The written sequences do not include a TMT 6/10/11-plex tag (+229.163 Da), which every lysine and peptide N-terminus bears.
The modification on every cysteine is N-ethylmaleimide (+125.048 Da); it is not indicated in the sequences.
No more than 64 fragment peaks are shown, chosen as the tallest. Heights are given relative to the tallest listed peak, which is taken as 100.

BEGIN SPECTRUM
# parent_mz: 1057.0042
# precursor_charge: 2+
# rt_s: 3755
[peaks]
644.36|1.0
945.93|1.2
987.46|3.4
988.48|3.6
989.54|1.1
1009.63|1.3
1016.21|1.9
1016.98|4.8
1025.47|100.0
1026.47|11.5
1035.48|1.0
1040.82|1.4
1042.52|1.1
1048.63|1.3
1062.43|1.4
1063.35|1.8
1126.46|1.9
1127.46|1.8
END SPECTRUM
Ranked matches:
1) M(+15.99)TNGFSGADLTEICQR (0.60)
Precursor neutral mass: 2111.994 Da
Peak annotations: y7 (987.46)

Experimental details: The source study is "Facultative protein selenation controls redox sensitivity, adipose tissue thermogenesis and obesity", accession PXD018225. The sample analysed here came from Mus musculus. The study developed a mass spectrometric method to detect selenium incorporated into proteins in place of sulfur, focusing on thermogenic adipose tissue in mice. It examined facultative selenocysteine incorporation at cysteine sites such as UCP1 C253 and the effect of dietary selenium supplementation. Protease: trypsin. Setup: LTQ Orbitrap Velos, CID. Low-resolution MS/MS; allow 0.5 m/z on fragment masses.